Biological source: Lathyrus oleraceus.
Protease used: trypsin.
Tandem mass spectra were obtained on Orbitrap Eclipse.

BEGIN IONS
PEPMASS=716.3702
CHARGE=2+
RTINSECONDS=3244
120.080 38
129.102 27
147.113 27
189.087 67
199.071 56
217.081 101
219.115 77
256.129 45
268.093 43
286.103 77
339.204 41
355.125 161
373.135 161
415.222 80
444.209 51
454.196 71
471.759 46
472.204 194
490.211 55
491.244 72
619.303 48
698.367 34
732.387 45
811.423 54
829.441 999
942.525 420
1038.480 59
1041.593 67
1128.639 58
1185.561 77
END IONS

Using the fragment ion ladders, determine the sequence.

The 2+ precursor ion, m/z 716.3702, has neutral mass 1430.726 Da.

y ions read from the C-terminal end; the starting point is water plus a proton (19.018):
y1 147.113: +128.095 = K
y(n) 491.244: +344.131 = a gap that this step does not resolve
y(n) 619.303: +128.059 = Q
y(n) 732.387: +113.084 = L/I
y(n) 829.441: +97.054 = P
y(n) 942.525: +113.084 = L/I
y(n) 1041.593: +99.068 = V
Last y -> MH+ (whole peptide): 390.14 = a gap that this step does not resolve

b ladder (N-terminus first), start = proton (1.007):
b2 217.081: +216.074 = a gap that may be D + T, or E + S (this step gives no order)
b(n) 490.211: +273.130 = a gap that may be C(+57.02) + L/I, or S + W (this step gives no order)

Given the precursor mass, the b ion at 217.081 and the y ion at 1041.593 break bonds that are 174.07 apart: a mass that would fit S + S

The steps fix <gap 216.074><gap 174.07>VLPLQ<gap 344.131>K, where a mass stands for residues that they leave open. Read L as L or I.

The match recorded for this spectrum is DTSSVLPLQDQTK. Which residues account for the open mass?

DT accounts for the 216.074 gap (calc. 216.075).
SS accounts for the 174.07 gap (calc. 174.064).
DQT accounts for the 344.131 gap (calc. 344.133).
Whole peptide: calculated 1430.725 Da, measured 1430.726.

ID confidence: firm
Ions assigned: y1 +K at 147.113, y4 +DQT at 491.244, y5 +Q at 619.303, y6 +L at 732.387, y7 +P at 829.441, y7++ at 415.222, y8 +L at 942.525, y8++ at 471.759, y9 +V at 1041.593, b2 +DT at 217.081, b5 +SSV at 490.211, y1-H2O at 129.102, y7-H2O at 811.423, b2-H2O at 199.071, b3-H2O at 286.103, b4-H2O at 373.135, b5-H2O at 472.204, a2 at 189.087, PLQ internal at 339.204